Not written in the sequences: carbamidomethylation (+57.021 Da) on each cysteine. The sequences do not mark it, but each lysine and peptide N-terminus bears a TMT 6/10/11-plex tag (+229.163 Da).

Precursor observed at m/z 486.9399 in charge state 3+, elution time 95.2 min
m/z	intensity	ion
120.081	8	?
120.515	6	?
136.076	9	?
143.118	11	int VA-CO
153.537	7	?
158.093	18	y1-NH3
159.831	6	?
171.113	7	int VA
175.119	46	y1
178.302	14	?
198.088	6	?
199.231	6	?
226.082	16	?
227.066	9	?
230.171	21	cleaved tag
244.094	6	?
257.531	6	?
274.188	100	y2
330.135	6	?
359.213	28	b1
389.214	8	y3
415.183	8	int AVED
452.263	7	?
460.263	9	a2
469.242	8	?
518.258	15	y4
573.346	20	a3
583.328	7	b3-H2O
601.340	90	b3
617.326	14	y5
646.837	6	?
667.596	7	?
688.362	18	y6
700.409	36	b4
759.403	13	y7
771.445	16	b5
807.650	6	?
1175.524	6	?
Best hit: EELVAAVEDVR, 99%
Modified residues: only the fixed ones
Elemental formula: C60[13C]4H108N15[15N]O22
Precursor error: +3.4 ppm
Cleavages seen: 9 of 10
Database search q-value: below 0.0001
Residues whose order the peaks leave open: E2-L3

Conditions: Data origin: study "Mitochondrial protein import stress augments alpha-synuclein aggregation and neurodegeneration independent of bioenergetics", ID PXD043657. The sample derives from Mus musculus. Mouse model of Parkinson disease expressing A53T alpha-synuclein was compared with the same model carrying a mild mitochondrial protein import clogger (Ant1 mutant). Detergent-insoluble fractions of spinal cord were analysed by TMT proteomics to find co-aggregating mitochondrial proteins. The sample: material: spinal cord, Triton X-100 insoluble fraction; extract: 0.5% Triton X-100 insoluble fraction. For digestion, trypsin was used. MS used: Orbitrap Fusion Lumos.